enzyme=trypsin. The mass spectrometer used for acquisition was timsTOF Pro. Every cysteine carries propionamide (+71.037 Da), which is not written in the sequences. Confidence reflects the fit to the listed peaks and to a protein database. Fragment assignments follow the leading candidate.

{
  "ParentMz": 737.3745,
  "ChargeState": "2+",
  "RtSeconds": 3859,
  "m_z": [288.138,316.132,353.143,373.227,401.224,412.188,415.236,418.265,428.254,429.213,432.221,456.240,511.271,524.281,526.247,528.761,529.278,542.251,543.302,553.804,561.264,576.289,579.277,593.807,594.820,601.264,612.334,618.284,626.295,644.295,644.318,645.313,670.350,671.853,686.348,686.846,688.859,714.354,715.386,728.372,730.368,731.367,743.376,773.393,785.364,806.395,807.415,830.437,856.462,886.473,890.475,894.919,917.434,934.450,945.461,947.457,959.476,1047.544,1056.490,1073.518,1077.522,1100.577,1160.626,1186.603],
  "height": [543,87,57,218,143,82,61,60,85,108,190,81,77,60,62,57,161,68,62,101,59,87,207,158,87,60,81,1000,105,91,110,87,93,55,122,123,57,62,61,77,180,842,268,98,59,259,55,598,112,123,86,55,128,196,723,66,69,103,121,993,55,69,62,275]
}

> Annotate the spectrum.
mz,ion
432.221,y3 +EQR
561.264,y4 +E
618.284,y5 +G
731.367,y6 +L
830.437,y7 +V
945.461,y8 +D
1073.518,y9 +Q
1186.603,y10 +I
593.807,y10++
671.853,y12++ +GV
288.138,b3 +MGV
401.224,b4 +I
529.278,b5 +Q
743.376,b7 +DV
856.462,b8 +L
601.264,y5-NH3
1056.490,y9-NH3
511.271,b5-H2O
626.295,b6-H2O
373.227,a4
715.386,a7
728.372,prec-H2O++

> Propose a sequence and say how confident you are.
MGVIQDVLGEEQR
Est. probability: 0.99

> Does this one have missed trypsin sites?
No missed sites.

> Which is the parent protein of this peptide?
Rho GTPase-activating protein 35 (ARHGAP35, Q9NRY4), residues 517 to 529.

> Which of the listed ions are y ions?
y3, y4, y5, y6, y7, y8, y9, y10 and y12.